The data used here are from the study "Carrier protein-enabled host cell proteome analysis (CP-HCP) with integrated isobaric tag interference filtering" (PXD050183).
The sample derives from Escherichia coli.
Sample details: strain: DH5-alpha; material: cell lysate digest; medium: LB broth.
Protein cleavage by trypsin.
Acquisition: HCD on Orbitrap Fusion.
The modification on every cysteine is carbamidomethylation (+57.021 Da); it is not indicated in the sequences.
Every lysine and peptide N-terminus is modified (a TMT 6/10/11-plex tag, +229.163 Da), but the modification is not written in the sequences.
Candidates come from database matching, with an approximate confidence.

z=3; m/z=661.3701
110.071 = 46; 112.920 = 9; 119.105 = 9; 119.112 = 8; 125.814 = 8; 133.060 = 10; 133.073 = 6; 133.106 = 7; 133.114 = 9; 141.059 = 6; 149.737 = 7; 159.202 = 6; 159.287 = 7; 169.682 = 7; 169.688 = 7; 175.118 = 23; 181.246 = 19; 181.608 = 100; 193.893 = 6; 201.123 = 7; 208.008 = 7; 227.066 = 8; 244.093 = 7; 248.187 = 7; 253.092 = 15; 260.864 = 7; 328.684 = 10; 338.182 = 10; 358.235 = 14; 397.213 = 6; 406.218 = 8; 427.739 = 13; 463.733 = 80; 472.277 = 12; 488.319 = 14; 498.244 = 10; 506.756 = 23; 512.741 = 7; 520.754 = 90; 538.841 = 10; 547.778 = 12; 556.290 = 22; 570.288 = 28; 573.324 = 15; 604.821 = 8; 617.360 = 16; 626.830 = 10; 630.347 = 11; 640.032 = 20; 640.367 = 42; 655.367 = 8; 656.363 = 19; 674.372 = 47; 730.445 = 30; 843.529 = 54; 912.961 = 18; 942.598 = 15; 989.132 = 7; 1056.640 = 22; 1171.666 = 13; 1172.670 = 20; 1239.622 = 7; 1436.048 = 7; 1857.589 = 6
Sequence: QNTTHDNVILELTVR, probability 0.99
Chemical formula: C82[13C]4H145N24[15N]O28 | Theoretical neutral mass: 1981.0795 Da | Precursor error: +4.5 ppm | Bond coverage: 12 of 14 | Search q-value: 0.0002 | Protein match: Acetolactate synthase isozyme 1 small subunit (ilvN, P0ADG0) | Location: 2-16 | Protein's organism: Escherichia coli | Residues the ladder does not order: L12-V14
Fragment matches: {"Imm-H": 110.07, "y1": 175.12, "int TV": 201.12, "int HD": 253.09, "b1": 358.24, "b5-18^2": 397.21, "b5^2": 406.22, "b6^2": 463.73, "b2": 472.28, "y4": 488.32, "b7^2": 520.75, "b3-17": 556.29, "b8^2": 570.29, "b3": 573.32, "y5": 617.36, "b9^2": 626.83, "p-18^3": 655.37, "b4-18": 656.36, "b4": 674.37, "y6": 730.45, "y7": 843.53, "y8": 942.60, "y9": 1056.64, "y10": 1171.67}